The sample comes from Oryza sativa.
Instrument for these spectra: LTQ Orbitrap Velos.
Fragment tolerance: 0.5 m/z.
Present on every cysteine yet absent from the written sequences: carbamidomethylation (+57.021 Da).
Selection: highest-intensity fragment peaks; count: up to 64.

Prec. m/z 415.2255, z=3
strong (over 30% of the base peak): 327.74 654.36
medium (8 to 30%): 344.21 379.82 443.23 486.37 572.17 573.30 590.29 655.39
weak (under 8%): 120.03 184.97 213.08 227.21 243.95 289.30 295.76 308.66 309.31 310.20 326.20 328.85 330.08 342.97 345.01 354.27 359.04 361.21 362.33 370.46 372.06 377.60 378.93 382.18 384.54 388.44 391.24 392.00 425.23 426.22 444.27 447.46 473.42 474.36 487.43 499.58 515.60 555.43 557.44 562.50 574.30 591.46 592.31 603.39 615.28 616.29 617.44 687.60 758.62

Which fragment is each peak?
557.44 y4 | 654.36 y5 | 327.74 y5++ | 590.29 b5 | 344.21 b6++ | 572.17 b5-H2O | 486.37 b9-H3PO4++ | 591.46 b5 13C | 655.39 y5 13C

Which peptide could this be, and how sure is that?
1. EPPS[Phospho]VPLRLR [fairly confident, 95%]

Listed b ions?
b5 and b6.

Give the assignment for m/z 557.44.
At m/z 557.44 the ion is y4, which denotes the last 4 residues (LRLR), charge 1+.

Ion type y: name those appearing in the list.
y4 and y5.